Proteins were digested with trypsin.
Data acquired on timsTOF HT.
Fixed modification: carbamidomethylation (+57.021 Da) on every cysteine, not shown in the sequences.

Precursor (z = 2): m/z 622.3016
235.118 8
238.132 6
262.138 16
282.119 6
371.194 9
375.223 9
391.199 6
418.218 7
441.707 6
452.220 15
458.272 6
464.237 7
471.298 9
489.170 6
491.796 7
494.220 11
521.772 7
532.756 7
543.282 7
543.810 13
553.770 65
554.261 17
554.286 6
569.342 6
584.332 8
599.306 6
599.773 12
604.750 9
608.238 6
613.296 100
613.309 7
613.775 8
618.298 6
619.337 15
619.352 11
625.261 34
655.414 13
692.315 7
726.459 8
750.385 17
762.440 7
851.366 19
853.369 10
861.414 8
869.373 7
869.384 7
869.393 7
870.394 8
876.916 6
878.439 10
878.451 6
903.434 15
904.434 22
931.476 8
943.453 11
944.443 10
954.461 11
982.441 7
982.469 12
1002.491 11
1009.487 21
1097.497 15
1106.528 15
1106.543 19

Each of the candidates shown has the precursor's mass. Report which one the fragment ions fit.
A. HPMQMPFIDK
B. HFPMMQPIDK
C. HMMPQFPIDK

It is A, HPMQMPFIDK.

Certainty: 0.99
Ion assignments: 235.118 = b2 | 262.138 = y2 | 375.223 = y3 | 494.220 = b4 | 553.770 = y9^2 | 608.238 = b5-NH3 | 613.296 = parent-H2O^2 | 619.352 = y5 | 625.261 = b5 | 750.385 = y6 | 851.366 = b7-H2O | 861.414 = y7-NH3 | 869.384 = b7 | 878.439 = y7 | 982.469 = b8 | 1009.487 = y8 | 1097.497 = b9 | 1106.543 = y9